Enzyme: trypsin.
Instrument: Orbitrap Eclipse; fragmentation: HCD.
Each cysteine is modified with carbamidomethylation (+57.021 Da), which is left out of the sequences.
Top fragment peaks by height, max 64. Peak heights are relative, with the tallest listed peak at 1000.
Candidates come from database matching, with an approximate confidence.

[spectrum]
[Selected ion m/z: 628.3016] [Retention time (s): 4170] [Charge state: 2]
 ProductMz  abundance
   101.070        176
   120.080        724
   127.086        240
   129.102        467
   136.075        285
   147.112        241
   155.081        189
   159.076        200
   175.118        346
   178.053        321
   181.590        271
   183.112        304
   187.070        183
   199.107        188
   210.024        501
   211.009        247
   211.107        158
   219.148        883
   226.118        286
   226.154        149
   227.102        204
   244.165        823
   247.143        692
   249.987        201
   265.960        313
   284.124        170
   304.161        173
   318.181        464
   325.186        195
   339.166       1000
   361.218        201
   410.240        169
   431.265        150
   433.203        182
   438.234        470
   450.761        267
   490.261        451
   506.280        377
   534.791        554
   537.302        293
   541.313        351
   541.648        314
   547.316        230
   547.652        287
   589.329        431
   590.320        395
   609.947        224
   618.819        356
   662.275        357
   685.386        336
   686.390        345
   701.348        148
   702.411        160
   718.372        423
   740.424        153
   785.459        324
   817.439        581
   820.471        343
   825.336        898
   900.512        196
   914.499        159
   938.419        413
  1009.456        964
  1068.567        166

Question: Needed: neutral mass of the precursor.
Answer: 1254.589 Da, calculated as (m/z − 1.00728) × 2.

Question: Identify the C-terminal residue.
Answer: R (arginine).

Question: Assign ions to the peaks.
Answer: 120.080 -> immonium F; 136.075 -> immonium Y; 175.118 -> y1+; 219.148 -> a2+; 247.143 -> b2+; 304.161 -> y2+; 318.181 -> b3+; 431.265 -> b4+; 433.203 -> y3+; 662.275 -> y5+; 825.336 -> y6+; 938.419 -> y7+; 1009.456 -> y8+

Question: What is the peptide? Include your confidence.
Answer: {"VFALYNDEER": "firm"}

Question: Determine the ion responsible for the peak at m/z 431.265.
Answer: Ion: b4+. m/z: 431.265. Corresponds to the first 4 residues (VFAL), charge 1+.

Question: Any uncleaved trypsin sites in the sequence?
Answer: No missed sites.

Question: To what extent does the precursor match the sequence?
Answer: Since the calculated m/z is 628.3013, the error works out to +0.5 ppm.

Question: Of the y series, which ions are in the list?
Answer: y1, y2, y3, y5, y6, y7 and y8.